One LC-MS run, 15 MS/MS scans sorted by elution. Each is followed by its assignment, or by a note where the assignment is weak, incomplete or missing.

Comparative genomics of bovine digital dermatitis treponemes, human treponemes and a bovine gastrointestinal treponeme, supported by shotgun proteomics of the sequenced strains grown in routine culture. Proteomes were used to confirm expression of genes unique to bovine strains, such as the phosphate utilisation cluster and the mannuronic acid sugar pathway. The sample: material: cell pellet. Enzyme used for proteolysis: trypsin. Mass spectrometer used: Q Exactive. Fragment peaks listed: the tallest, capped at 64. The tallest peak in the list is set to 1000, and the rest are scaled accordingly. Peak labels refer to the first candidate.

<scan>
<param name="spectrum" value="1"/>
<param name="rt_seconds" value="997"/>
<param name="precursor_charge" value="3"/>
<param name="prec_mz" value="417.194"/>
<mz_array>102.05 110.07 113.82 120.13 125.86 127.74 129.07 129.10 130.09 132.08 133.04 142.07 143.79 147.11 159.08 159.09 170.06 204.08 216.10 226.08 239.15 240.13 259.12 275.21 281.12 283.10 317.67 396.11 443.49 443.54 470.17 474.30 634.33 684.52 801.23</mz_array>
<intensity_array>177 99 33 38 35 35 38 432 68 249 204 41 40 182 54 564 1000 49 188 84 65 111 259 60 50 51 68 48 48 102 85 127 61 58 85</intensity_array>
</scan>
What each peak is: y1 (147.11), y2 (275.21), y4 (474.30), y5 (634.33), y5^2+ (317.67), y1-H2O (129.10), y1-NH3 (130.09), b4-NH3 (470.17), imm. E (102.05), imm. C(cam) (133.04), imm. W (159.09)
Top candidate: WENGEC(+57.02)AQKK (fairly confident, 90%)
Cleavages seen: 4 of 9

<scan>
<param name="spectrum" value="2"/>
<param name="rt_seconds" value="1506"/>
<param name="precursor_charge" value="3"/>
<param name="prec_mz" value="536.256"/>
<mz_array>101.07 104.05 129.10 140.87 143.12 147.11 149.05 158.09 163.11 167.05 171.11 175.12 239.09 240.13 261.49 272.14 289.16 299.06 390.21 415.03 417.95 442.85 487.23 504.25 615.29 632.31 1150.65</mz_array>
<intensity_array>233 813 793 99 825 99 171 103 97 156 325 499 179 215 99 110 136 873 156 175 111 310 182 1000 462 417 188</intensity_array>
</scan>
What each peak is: y1 (175.12), y2 (289.16), y3 (390.21), y4 (504.25), y5 (632.31), b2 (171.11), y1-NH3 (158.09), y2-NH3 (272.14), y4-NH3 (487.23), y5-NH3 (615.29), a2 (143.12), imm. Q (101.07), imm. M (104.05)
Top candidate: GLEKTEADMQNTNR (fairly confident, 90%)
Cleavages seen: 6 of 13

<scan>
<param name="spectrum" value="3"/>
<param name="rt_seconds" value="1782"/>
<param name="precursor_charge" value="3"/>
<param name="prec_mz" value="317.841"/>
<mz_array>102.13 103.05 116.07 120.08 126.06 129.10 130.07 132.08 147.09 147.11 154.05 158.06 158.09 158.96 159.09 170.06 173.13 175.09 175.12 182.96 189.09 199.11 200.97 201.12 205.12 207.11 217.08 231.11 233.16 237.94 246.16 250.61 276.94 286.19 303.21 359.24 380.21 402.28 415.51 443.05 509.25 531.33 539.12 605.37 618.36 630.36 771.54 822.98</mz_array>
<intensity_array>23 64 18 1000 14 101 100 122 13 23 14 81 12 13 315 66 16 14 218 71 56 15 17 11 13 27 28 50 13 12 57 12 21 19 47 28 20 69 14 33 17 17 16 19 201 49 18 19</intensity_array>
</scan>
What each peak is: y1 (175.12), y2 (303.21), y3 (402.28), y4 (531.33), y5 (618.36), y1-NH3 (158.09), y2-NH3 (286.19), int SE-CO (189.09), int SE (217.08), imm. F (120.08), imm. W (159.09)
Top candidate: FWSEVKR (fairly confident, 90%)
Cleavages seen: 5 of 6

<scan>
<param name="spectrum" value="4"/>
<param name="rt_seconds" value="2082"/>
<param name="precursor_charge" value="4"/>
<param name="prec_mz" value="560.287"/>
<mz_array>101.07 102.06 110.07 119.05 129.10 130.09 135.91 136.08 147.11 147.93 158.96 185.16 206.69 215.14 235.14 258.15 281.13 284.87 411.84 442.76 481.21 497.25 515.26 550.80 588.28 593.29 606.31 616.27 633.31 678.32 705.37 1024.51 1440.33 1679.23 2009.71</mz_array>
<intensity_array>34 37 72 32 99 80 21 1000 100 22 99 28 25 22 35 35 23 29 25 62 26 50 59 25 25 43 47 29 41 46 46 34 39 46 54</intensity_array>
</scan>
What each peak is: y1 (147.11), y6 (606.31), y7 (705.37), y11^2+ (593.29), b5 (515.26), b6 (678.32), y1-H2O (129.10), y1-NH3 (130.09), y2-H2O (258.15), b5-H2O (497.25), int LT (215.14), imm. Q (101.07), imm. E (102.06), imm. H (110.07), imm. Y (136.08)
Top candidate: KNGNTYYVLTNQHVTGTAEK (fairly confident, 90%)
Cleavages seen: 6 of 19

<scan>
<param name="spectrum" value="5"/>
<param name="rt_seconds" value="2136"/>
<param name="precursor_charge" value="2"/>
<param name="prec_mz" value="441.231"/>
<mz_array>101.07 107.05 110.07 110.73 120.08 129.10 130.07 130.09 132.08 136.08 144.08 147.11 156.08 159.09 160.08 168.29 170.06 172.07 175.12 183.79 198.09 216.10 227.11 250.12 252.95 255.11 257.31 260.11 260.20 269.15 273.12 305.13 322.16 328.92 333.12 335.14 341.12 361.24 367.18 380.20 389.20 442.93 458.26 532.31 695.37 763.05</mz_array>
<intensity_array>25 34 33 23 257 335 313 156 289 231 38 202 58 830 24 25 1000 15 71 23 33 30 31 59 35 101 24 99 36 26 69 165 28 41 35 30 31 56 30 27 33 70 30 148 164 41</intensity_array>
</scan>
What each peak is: y1 (147.11), y2 (260.20), y3 (361.24), y5 (532.31), y6 (695.37), y1-H2O (129.10), y1-NH3 (130.09), y4-NH3 (458.26), a2 (322.16), int GNT-H2O (255.11), int GNT (273.12), int YGN (335.14), imm. Y (136.08), imm. W (159.09)
Top candidate: WYGNTLK (fairly confident, 90%)
Cleavages seen: 5 of 6

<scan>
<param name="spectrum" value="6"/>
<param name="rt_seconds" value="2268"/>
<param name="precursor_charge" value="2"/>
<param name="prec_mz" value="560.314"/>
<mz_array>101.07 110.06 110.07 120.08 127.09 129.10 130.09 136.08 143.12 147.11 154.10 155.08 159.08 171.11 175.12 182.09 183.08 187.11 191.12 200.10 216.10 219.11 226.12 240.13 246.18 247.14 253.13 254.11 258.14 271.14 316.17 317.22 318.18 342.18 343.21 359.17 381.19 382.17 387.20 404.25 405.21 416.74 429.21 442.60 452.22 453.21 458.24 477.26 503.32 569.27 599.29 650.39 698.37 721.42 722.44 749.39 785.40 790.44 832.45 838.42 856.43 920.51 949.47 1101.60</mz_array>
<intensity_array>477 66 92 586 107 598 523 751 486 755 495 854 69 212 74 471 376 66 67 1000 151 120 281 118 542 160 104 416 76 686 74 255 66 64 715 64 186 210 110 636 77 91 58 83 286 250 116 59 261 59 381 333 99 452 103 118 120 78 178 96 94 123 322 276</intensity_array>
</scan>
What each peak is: y1 (147.11), y2 (246.18), y3 (317.22), y4 (404.25), y5 (503.32), y6 (650.39), y7 (721.42), y9 (920.51), b2 (200.10), b3 (271.14), y1-H2O (129.10), y1-NH3 (130.09), y8-NH3 (832.45), b2-H2O (182.09), b2-NH3 (183.08), b3-H2O (253.13), b3-NH3 (254.11), b4-H2O (381.19), b4-NH3 (382.17), b5-H2O (452.22), b5-NH3 (453.21), b6-H2O (599.29), b7-H2O (698.37), b8-H2O (785.40), b9-H2O (856.43), a1 (101.07), int AV-CO (143.12), int SA (159.08), int AV (171.11), int VS (187.11), int AF-CO (191.12), int AF (219.11), int VSA-H2O (240.13), int FV (247.14), int VSA (258.14), int AFV (318.18), int AAQA (342.18), imm. F (120.08)
Top candidate: QAAQAFVSAVK (confident, 99%)
Cleavages seen: 9 of 10

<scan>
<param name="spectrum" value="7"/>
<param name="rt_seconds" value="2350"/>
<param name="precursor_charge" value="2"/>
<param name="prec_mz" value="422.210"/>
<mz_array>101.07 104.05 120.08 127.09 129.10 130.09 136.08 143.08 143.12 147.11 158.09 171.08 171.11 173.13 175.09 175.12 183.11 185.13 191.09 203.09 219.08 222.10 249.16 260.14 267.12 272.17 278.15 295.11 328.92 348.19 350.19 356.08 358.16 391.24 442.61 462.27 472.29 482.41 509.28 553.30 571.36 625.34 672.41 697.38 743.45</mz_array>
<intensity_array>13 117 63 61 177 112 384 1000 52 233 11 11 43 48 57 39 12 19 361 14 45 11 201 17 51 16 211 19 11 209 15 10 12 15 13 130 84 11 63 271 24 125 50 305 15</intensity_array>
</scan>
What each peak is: y1 (147.11), y2 (278.15), y4 (462.27), y5 (625.34), b2 (219.08), y1-H2O (129.10), y1-NH3 (130.09), y2-H2O (260.14), a2 (191.09), int YLA (348.19), imm. M (104.05), imm. Y (136.08)
Top candidate: SMYLAMK (fairly confident, 85%)
Cleavages seen: 4 of 6

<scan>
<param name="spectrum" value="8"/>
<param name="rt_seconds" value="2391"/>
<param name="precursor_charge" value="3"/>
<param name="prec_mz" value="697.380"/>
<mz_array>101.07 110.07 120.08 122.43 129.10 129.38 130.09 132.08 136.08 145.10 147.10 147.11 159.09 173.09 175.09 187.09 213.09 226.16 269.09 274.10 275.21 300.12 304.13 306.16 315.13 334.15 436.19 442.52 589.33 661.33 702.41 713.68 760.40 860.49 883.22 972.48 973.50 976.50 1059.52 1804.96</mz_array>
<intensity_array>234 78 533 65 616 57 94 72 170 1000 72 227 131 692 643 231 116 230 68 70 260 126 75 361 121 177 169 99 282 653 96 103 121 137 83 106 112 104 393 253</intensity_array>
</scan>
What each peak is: y1 (147.11), y2 (275.21), y5 (589.33), y6 (702.41), y8 (860.49), y16 (1804.96), b2 (173.09), y1-H2O (129.10), y1-NH3 (130.09), a2 (145.10), int DGT (274.10), int AQD (315.13), imm. Q (101.07), imm. F (120.08)
Top candidate: TALTQRPFTVDGTIAQDKK (fairly confident, 90%)
Cleavages seen: 7 of 18

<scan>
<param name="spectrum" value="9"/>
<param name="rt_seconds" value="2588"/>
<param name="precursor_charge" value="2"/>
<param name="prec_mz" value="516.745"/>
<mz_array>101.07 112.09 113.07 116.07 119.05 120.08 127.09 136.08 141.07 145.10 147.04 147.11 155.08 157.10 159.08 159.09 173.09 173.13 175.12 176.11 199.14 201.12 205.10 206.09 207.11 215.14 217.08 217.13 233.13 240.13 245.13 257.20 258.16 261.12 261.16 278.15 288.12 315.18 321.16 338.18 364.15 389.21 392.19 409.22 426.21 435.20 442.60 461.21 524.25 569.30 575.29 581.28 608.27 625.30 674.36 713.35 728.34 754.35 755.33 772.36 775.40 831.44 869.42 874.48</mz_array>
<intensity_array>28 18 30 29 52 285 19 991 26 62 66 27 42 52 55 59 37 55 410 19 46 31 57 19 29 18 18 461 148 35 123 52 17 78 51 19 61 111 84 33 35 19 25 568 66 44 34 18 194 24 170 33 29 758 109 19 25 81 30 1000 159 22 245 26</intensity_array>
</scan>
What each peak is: y1 (175.12), y2 (338.18), y3 (409.22), y4 (524.25), y5 (625.30), y6 (772.36), y7 (869.42), b2 (261.12), y2-NH3 (321.16), y3-NH3 (392.19), y5-NH3 (608.27), y6-H2O (754.35), y6-NH3 (755.33), y7-H2O^2+ (426.21), a2 (233.13), int TD (217.08), int PF-CO (217.13), int PF (245.13), int TDA (288.12), int FTD (364.15), int PFTD (461.21), imm. R-NH3 (112.09), imm. F (120.08), imm. Y (136.08)
Top candidate: YPFTDAYR (confident, 99%)
Cleavages seen: 7 of 7
Probable co-eluting peptide: GTVTVWVDR, charge 2, m/z 516.78; its peaks: b2 (159.08), y3 (389.21), y4 (575.29), y5 (674.36), y7 (874.48)

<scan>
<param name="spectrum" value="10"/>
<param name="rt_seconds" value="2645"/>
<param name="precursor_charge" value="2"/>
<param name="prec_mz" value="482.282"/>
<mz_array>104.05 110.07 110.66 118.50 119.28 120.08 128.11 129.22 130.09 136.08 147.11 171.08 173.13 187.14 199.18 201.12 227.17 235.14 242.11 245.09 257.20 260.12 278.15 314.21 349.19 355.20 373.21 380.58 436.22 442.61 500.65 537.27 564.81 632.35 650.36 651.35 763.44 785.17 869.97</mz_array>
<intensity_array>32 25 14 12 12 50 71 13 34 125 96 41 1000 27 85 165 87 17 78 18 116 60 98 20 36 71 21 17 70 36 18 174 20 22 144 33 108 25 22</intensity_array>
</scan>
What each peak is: y1 (147.11), y2 (278.15), y3 (349.19), y4 (436.22), y5 (537.27), y6 (650.36), y7 (763.44), b2 (201.12), b3 (314.21), y1-NH3 (130.09), y6-H2O (632.35), a2 (173.13), int II-CO (199.18), int II (227.17), int TSA-H2O (242.11), int TSA (260.12), int LTSA (373.21), imm. M (104.05)
Top candidate: SIILTSAMK (confident, 99%)
Cleavages seen: 7 of 8

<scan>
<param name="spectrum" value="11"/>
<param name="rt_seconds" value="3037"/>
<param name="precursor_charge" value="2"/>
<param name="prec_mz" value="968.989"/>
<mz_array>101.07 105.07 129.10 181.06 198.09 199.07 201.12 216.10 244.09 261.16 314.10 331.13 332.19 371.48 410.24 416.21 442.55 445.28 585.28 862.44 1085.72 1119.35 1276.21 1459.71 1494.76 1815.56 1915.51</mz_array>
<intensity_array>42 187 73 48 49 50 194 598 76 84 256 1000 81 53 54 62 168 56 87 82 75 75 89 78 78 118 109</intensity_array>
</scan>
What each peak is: y2 (261.16), y3 (332.19), y4 (445.28), y8 (862.44), b2 (216.10), b3 (331.13), y1-H2O (129.10), b2-H2O (198.09), b2-NH3 (199.07), b3-NH3 (314.10), int IS (201.12), int QD (244.09), imm. Q (101.07)
Top candidate: SQDISQTTTIANTMIANK (fairly confident, 90%)
Cleavages seen: 6 of 17

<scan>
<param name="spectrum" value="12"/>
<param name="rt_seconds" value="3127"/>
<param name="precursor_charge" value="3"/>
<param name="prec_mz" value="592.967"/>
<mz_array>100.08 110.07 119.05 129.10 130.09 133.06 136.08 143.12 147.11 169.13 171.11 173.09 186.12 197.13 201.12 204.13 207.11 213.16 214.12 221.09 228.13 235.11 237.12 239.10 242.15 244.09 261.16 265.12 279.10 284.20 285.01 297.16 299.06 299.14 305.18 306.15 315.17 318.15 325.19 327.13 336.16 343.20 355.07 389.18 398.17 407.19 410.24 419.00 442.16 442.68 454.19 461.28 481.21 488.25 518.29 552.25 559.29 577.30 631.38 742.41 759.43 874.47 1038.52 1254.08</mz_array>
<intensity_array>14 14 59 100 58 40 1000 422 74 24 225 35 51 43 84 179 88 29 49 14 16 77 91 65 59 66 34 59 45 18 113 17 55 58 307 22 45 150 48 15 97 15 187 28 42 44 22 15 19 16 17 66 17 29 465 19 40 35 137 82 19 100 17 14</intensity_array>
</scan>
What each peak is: y1 (147.11), y2 (204.13), y3 (305.18), y5 (461.28), y6 (518.29), y7 (631.38), y8 (759.43), y9 (874.47), b2 (171.11), b3 (242.15), b4 (343.20), b6 (577.30), y1-H2O (129.10), y1-NH3 (130.09), y2-H2O (186.12), y8-NH3 (742.41), b4-H2O (325.19), b5-H2O (488.25), b6-H2O (559.29), a2 (143.12), int AT (173.09), int VT (201.12), int YA-CO (207.11), int GGV (214.12), int IGG (228.13), int YA (235.11), int TY-CO (237.12), int DQ (244.09), int TY (265.12), int YD (279.10), int GGVT (315.17), int ATY-H2O (318.15), int ATY (336.16), int YAY (398.17), int ATYA (407.19), int YYD (442.16), imm. Y (136.08)
Top candidate: AVATYAYYDQIGGVTGK (confident, 99%)
Cleavages seen: 12 of 16

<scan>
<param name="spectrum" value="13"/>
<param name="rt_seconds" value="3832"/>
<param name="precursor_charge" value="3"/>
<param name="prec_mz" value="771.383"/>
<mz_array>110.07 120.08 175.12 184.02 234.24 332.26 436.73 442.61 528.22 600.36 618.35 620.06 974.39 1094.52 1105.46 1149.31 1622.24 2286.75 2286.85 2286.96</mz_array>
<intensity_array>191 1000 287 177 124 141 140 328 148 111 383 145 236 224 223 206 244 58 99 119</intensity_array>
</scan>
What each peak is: y1 (175.12), y6 (618.35), b4 (528.22), b8-H2O (974.39), imm. H (110.07), imm. F (120.08)
Top candidate: NFHEETSFILTNNFSGSVLR (tentative, 60%)

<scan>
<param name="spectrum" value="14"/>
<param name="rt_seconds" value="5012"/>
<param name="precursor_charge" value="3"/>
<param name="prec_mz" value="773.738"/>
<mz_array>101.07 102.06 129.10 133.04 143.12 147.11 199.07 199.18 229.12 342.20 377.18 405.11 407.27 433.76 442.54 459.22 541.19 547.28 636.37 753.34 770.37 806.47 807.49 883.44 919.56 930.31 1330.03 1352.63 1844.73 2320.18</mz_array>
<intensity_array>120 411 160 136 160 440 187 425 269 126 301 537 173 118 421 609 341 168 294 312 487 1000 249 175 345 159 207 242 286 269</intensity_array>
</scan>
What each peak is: y1 (147.11), y3 (407.27), y5 (636.37), y7 (806.47), y8 (919.56), b7 (770.37), b8 (883.44), y1-H2O (129.10), b5-NH3 (541.19), b7-NH3 (753.34), a1 (101.07), int EV (229.12), int EVL (342.20), int TQF (377.18), int DC(+57.02)E (405.11), imm. E (102.06), imm. C(cam) (133.04)
Top candidate: QGENEVLIDC(+57.02)ELIGITQFIK (fairly confident, 90%)
Cleavages seen: 7 of 19

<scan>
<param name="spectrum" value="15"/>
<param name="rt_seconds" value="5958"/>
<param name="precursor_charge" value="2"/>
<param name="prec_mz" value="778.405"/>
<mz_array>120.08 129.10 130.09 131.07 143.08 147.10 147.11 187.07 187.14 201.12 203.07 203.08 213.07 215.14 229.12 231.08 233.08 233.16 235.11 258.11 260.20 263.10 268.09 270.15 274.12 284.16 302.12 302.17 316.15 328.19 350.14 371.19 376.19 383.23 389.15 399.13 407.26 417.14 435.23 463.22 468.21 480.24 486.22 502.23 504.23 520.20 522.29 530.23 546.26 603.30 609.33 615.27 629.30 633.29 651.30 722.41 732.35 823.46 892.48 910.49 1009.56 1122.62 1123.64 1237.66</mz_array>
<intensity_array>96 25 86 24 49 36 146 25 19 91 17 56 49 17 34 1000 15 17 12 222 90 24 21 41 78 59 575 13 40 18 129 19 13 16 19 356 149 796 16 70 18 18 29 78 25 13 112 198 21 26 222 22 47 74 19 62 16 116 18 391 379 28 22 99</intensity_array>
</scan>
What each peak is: y1 (147.11), y2 (260.20), y3 (407.26), y4 (522.29), y5 (609.33), b2 (201.12), y1-H2O (129.10), y1-NH3 (130.09), imm. F (120.08)
Top candidate: SIVKNFEESDFIK (tentative, 60%)